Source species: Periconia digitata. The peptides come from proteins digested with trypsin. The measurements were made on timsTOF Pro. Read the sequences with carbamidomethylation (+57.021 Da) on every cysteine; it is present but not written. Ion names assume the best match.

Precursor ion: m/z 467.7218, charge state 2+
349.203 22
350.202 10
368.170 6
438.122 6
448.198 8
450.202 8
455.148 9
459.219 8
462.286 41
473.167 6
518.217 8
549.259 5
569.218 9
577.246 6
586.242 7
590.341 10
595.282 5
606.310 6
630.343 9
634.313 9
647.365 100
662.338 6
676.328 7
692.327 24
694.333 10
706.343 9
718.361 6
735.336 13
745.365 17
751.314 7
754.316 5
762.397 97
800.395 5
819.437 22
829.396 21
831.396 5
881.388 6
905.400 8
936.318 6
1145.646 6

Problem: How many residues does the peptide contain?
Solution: Its length is 9 residues.

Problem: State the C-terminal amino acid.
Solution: K, that is, lysine.

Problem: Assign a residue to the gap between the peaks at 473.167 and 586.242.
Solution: The gap comes to 113.075. The residue that fits is leucine or isoleucine (L/I), residue mass 113.084.

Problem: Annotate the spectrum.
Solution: 349.203 y3, 455.148 b5-18, 459.219 parent-17^2, 462.286 y4, 473.167 b5, 569.218 b6-17, 586.242 b6, 590.341 y5, 630.343 y6-17, 647.365 y6, 745.365 y7-17, 762.397 y7, 819.437 y8

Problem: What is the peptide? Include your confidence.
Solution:
  DGDGQITTK (0.99)

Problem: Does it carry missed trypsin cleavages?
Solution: It has none.